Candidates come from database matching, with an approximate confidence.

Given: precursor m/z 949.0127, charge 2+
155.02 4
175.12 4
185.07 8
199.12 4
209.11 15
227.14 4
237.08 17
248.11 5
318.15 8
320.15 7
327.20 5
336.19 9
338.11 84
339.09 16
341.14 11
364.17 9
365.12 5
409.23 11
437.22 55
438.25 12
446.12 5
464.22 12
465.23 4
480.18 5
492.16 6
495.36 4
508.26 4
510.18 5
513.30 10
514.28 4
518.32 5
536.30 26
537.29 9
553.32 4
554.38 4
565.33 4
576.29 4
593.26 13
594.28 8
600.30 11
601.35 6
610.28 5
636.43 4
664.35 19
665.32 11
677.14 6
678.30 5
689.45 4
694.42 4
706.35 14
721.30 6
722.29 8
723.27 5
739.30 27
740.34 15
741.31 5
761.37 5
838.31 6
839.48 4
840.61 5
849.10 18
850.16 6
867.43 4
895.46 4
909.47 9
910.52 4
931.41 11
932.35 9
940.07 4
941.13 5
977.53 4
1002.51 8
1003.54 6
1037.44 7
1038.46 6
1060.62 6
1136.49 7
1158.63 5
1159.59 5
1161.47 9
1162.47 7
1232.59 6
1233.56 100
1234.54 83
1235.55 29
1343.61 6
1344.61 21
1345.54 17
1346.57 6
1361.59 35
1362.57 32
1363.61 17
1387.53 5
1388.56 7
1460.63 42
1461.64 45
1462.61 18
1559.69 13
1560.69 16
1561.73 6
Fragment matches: {"y(1)+ +R[+10.0083]": 185.07, "y(3)+ +AA": 327.20, "y(5)+ +GE": 513.30, "y(7)+ +PE": 739.30, "y(8)+ +V": 838.31, "y(9)+ +A": 909.47, "y(10)+ +Q": 1037.44, "y(11)+ +V": 1136.49, "y(12)+ +P": 1233.56, "y(13)+ +Q": 1361.59, "y(14)+ +V": 1460.63, "y(15)+ +V": 1559.69, "y(16)++ +H": 849.10, "b(3)+ +TVH": 338.11, "b(4)+ +V": 437.22, "b(5)+ +V": 536.30, "b(6)+ +Q": 664.35, "b(7)+ +P": 761.37, "b(11)+": 1158.63, "y(7)-NH3+": 722.29, "y(13)-H2O+": 1343.61, "y(13)-NH3+": 1344.61, "b(3)-H2O+": 320.15, "b(5)-H2O+": 518.32, "a(4)+": 409.23, "a(5)+": 508.26, "a(6)+": 636.43, "precursor-H2O++": 940.07, "b(4)+ isotope": 438.25, "y(5)+ isotope": 514.28, "b(5)+ isotope": 537.29, "b(6)+ isotope": 665.32, "y(7)+ isotope": 740.34, "y(9)+ isotope": 910.52, "b(11)+ isotope": 1159.59, "y(12)+ isotope": 1234.54, "y(13)-NH3+ isotope": 1345.54, "y(13)+ isotope": 1362.57, "y(14)+ isotope": 1461.64}
ID: TVHVVQPVQAVPEGEAAR[+10.0083]
Conf.: 0.99
Elemental formula: C76[13C]6H135N21[15N]4O26 | Mass error: +0.8 ppm | Bond coverage: 13 of 17 | Protein: ETS-related transcription factor Elf-1 (ELF1, P32519) | Position in protein: 385-402 | Precursor neutral mass: 1896.011 Da | Stretches of unproven order: T1-V2, P12-E13, G14-E15

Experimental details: The material is from Homo sapiens. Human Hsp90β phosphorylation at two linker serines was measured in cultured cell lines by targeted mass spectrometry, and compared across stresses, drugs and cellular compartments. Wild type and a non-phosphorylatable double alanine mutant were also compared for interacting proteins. Acquisition was done on Orbitrap Fusion. Low-resolution MS/MS; allow 0.5 m/z on fragment masses.